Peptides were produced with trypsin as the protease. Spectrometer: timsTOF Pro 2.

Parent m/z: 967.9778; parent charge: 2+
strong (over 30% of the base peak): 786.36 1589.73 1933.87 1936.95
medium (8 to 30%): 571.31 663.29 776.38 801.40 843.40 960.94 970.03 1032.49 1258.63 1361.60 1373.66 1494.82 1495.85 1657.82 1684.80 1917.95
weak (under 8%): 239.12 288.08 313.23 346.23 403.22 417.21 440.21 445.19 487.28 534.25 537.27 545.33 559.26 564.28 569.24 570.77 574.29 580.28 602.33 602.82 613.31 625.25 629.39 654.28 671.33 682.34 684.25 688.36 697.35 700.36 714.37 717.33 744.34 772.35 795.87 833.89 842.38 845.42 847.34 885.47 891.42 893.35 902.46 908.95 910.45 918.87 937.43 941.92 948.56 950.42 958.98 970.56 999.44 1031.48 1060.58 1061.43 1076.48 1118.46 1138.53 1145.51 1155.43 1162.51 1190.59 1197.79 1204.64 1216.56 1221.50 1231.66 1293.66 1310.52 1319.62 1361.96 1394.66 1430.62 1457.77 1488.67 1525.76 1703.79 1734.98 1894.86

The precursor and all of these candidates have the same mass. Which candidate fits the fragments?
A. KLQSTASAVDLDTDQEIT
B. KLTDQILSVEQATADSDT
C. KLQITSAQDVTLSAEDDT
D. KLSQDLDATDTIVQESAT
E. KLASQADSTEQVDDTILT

E: KLASQADSTEQVDDTILT. How many b and y ions match? 0 for A, 0 for B, 1 for C, 1 for D and 10 for E.

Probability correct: 99%
Interpreted peaks: 1589.73 b15, 786.36 b15-H2O²⁺, 1684.80 b16-H2O, 801.40 b8, 1258.63 b12, 1373.66 b13, 843.40 b16-NH3²⁺, 902.46 b9, 714.37 b7, 958.98 precursor-H2O²⁺, 1488.67 b14, 697.35 b7-NH3, 346.23 y3, 580.28 b11²⁺, 445.19 internal DDTI, 313.23 b3